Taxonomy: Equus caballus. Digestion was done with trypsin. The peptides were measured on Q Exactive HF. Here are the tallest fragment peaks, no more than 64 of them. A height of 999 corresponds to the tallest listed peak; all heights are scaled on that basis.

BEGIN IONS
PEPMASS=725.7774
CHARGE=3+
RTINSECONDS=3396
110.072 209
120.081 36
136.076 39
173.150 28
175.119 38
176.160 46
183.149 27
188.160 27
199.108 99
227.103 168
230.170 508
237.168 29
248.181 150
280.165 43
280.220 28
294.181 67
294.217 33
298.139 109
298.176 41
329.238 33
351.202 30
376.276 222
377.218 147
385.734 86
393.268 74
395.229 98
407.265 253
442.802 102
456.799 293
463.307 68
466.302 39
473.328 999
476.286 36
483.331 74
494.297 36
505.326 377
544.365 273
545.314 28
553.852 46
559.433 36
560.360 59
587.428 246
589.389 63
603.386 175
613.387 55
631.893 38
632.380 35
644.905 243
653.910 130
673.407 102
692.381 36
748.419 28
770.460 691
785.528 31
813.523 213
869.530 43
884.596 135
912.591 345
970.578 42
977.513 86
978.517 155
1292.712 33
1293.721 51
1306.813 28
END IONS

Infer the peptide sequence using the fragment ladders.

The precursor m/z of 725.7774 at charge 3+ translates to a neutral mass of 2174.310 Da.

Take water plus a proton (19.018) as the start and read the y series from the C-terminus:
y1 376.276: +357.258 = K(+229.16)
y2 473.328: +97.052 = P
y3 544.365: +71.037 = A
y4 673.407: +129.042 = E
y5 770.460: +97.053 = P
y6 869.530: +99.070 = V
y7 970.578: +101.048 = T
Gap between the last y ion and the whole peptide (MH+): 1204.74 = unidentified residues

b series, reading in from the N-terminus, initial value a proton (1.007):
b1 587.428: +586.421 = K(+229.16) with the terminal +229.16
b3 813.523: +226.095 = possibly E + P
b4 912.591: +99.068 = V
b 1306.813: +394.222 = unidentified residues

Across the two ladders, b 912.591 to the complement of y 970.578: 293.16 = possibly H + R

The steps fix (tmt)-K(tmt)[gap 226.095]V[gap 293.16]TVPEAPK(tmt), where a mass stands for residues that they leave open.

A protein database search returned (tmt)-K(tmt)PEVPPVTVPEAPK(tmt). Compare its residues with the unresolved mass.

226.095 = PE (calculated 226.095)
293.16 = PPV (calculated 293.174)
The whole peptide comes to 2174.328 Da, against 2174.310 measured.

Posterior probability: 0.99
Peak identities: 199.108 [int. PE-CO] | 227.103 [int. PE] | 230.170 [tag ion] | 237.168 [y_2^2+] | 280.165 [int. PVT-H2O] | 294.181 [int. VPP] | 294.217 [b_1^2+] | 298.139 [int. PEA] | 298.176 [int. PVT] | 376.276 [y_1] | 377.218 [y_5-NH3^2+] | 385.734 [y_5^2+] | 395.229 [int. PPVT] | 407.265 [b_3^2+] | 456.799 [b_4^2+] | 473.328 [y_2] | 494.297 [int. PPVTV] | 505.326 [b_5^2+] | 544.365 [y_3] | 553.852 [b_6^2+] | 559.433 [a_1] | 587.428 [b_1] | 603.386 [b_7^2+] | 632.380 [y_10^2+] | 644.905 [b_8-H2O^2+] | 653.910 [b_8^2+] | 673.407 [y_4] | 770.460 [y_5] | 785.528 [a_3] | 813.523 [b_3] | 869.530 [y_6] | 884.596 [a_4] | 912.591 [b_4] | 970.578 [y_7] | 1306.813 [b_8]